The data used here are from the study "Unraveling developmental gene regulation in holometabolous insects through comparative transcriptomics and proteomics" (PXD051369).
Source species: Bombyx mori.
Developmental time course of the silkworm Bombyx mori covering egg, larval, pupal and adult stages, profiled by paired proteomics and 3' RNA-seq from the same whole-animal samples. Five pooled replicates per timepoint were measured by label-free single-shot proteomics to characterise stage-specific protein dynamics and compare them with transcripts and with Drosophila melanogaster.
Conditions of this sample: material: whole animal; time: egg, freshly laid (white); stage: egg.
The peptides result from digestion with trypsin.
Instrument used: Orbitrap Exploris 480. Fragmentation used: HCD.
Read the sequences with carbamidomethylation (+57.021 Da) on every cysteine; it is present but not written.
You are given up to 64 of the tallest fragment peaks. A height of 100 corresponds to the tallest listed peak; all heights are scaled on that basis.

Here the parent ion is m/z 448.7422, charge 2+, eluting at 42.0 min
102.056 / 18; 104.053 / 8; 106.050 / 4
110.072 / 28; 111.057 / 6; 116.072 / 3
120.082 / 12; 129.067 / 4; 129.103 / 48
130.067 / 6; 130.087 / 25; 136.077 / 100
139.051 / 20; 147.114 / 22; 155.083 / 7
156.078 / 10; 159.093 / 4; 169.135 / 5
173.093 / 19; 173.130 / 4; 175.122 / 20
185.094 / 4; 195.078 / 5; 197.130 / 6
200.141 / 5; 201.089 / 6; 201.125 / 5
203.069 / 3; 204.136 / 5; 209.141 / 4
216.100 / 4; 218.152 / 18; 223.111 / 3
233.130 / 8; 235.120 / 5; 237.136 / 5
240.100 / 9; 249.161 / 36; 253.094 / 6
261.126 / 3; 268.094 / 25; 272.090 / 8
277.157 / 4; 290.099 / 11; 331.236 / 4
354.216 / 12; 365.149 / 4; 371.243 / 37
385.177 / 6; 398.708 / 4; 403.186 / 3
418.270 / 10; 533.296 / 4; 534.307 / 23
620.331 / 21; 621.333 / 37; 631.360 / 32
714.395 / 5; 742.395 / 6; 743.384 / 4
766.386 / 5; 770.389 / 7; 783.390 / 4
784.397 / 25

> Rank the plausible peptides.
1. LYSDSLAK | 0.99

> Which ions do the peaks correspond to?
136.077 = Y immonium; 129.103 = y1-H2O+; 249.161 = a2+; 130.087 = y1-NH3+; 147.114 = y1+; 620.331 = y6+; 218.152 = y2+; 290.099 = int(SDS); 418.270 = y4+; 272.090 = int(SDS-H2O); 200.141 = y2-H2O+; 201.125 = y2-NH3+; 783.390 = y7+; 331.236 = y3+; 533.296 = y5+; 277.157 = b2+; 403.186 = int(SDSL)